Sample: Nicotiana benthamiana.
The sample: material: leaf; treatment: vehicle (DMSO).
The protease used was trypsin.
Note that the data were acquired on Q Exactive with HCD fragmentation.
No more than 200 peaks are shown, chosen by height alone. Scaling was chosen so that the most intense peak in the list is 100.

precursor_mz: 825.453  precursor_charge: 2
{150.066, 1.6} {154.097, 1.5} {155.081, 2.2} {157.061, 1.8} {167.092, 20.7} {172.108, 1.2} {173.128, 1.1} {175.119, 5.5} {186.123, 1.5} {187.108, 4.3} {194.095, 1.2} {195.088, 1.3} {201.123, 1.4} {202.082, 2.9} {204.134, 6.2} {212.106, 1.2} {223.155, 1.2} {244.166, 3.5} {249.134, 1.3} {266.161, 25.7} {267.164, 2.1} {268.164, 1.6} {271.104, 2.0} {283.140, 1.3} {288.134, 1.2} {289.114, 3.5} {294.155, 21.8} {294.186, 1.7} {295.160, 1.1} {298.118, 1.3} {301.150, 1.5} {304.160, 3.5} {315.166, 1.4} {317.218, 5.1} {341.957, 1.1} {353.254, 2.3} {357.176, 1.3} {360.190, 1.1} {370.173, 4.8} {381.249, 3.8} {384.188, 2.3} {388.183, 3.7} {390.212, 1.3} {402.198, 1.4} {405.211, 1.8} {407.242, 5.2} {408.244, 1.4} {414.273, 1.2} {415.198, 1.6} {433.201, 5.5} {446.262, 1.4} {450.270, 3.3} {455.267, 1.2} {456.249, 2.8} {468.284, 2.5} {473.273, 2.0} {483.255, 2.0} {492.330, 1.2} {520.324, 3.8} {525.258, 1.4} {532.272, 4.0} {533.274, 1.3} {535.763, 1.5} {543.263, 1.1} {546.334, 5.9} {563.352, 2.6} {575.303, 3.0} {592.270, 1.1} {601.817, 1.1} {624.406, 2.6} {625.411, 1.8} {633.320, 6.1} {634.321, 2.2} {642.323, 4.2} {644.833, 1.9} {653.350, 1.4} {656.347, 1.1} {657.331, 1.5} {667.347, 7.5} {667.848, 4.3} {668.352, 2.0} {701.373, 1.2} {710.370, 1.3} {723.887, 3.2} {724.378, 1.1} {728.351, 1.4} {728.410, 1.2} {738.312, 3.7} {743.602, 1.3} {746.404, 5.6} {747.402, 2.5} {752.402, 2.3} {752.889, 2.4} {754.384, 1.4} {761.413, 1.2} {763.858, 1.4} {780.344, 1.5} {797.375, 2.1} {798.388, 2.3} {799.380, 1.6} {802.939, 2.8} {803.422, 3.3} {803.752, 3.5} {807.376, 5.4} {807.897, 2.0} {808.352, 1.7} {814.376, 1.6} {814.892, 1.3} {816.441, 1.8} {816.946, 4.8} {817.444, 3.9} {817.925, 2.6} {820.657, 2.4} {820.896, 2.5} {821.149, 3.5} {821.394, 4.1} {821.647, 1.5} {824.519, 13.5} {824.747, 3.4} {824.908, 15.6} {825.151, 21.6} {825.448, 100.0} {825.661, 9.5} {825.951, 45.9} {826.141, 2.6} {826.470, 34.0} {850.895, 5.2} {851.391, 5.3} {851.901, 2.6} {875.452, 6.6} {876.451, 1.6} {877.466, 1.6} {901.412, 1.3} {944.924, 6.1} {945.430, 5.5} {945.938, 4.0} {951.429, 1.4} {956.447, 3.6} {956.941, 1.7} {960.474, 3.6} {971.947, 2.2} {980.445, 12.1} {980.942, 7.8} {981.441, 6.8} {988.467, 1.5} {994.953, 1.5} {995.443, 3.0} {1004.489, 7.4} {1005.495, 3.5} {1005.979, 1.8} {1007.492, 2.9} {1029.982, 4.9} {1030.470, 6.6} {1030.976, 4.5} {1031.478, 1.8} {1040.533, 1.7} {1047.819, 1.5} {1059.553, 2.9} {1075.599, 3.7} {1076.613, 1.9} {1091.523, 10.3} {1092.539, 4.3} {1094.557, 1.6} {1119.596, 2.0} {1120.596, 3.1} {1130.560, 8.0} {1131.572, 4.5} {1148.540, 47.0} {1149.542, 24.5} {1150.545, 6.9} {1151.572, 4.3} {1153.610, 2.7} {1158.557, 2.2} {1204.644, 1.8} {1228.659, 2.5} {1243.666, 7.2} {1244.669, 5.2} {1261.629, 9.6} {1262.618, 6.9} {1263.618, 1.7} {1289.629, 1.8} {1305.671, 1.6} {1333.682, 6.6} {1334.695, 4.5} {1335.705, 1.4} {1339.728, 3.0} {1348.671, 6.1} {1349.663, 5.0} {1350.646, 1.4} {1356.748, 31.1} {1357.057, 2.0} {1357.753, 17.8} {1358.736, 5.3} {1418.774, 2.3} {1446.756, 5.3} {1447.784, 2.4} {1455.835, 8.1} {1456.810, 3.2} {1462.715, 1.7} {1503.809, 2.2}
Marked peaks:
* 204.134 = y(2)
* 317.218 = y(3)
* 446.262 = y(4)
* 575.303 = y(5)
* 960.474 = y(8)
* 1059.553 = y(9)
* 1243.666 = y(11)
* 1356.748 = y(12)
* 728.410 = y(13)^2
* 294.155 = b(2)
* 407.242 = b(3)
* 520.324 = b(4)
* 1075.599 = b(9)
* 1204.644 = b(10)
* 1333.682 = b(11)
* 667.347 = b(11)^2
* 1446.756 = b(12)
* 723.887 = b(12)^2
* 1503.809 = b(13)
* 752.402 = b(13)^2
* 186.123 = y(2)-18
* 187.108 = y(2)-17
* 1339.728 = y(12)-17
* 167.092 = a(1)
* 266.161 = a(2)
* 492.330 = a(4)
* 1418.774 = a(12)
* 816.441 = prec-18^2
* 816.946 = prec-17^2
* 825.448 = prec^2
* 267.164 = a(2) 13C
* 295.160 = b(2) 13C
* 408.244 = b(3) 13C
* 667.848 = b(11)^2 13C
* 668.352 = b(11)^2 13C2
* 817.444 = prec-17^2 13C
* 825.951 = prec^2 13C
* 1244.669 = y(11) 13C
* 1334.695 = b(11) 13C
* 1335.705 = b(11) 13C2
* 1357.753 = y(12) 13C
Best hit: H(cam)VLLAVRNDEELGK
Probability correct: 45%
Other possibilities: (cam)-HVLLAVRNDEELGK, 30%
Positional isomers that this scan does not fully resolve.
Neutral mass: 1648.891 Da